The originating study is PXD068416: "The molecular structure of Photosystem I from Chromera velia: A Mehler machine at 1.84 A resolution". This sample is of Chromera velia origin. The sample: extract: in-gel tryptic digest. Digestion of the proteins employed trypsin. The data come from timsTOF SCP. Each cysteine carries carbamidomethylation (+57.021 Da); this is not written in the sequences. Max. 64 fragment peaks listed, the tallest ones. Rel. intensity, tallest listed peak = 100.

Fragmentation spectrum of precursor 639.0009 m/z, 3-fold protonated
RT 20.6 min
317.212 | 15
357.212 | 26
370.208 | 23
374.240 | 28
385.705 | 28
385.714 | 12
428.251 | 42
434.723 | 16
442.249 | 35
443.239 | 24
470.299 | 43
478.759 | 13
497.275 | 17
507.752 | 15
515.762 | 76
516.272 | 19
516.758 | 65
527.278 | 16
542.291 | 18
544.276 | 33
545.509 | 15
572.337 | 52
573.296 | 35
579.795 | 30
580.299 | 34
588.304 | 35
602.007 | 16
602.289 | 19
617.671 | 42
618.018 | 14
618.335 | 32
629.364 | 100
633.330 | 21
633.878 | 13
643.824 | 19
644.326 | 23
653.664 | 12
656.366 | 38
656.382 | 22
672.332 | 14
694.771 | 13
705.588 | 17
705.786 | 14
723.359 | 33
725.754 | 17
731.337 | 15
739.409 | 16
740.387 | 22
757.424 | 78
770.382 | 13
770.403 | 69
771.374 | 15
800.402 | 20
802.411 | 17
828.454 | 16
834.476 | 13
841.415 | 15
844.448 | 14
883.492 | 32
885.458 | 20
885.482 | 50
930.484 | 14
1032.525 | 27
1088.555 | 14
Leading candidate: DLKLGENIM(ox)GAQGPTGLGK
Reliability: confident, 99%
Other candidates: n/a
Molecular formula: C81H139N23O28S
Calculated mass: 1913.9881 Da
Precursor error: -3.8 ppm
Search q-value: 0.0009
Measured neutral mass: 1913.981 Da
Order taken from the database: D1-K3, G5-E6, P14-T15, L17-K19
Peak identities: 317.212 = y3, 374.240 = y4, 572.337 = y6, 629.364 = y7, 757.424 = y8, 828.454 = y9, 885.482 = y10, 443.239 = y10++, 1032.525 = y11, 516.758 = y11++, 573.296 = y12++, 723.359 = y15++, 357.212 = b3, 470.299 = b4, 656.366 = b6, 770.403 = b7, 385.705 = b7++, 883.492 = b8, 442.249 = b8++, 515.762 = b9++, 544.276 = b10++, 579.795 = b11++, 643.824 = b12++, 672.332 = b13++, 771.374 = b15++, 739.409 = y8-H2O, 740.387 = y8-NH3, 370.208 = y8-H2O++, 434.723 = y10-NH3++, 507.752 = y11-H2O++, 617.671 = parent-CH4SO+++, 633.330 = parent-NH3+++, 428.251 = internal-KLGE, 580.299 = b11++ iso1, 644.326 = b12++ iso1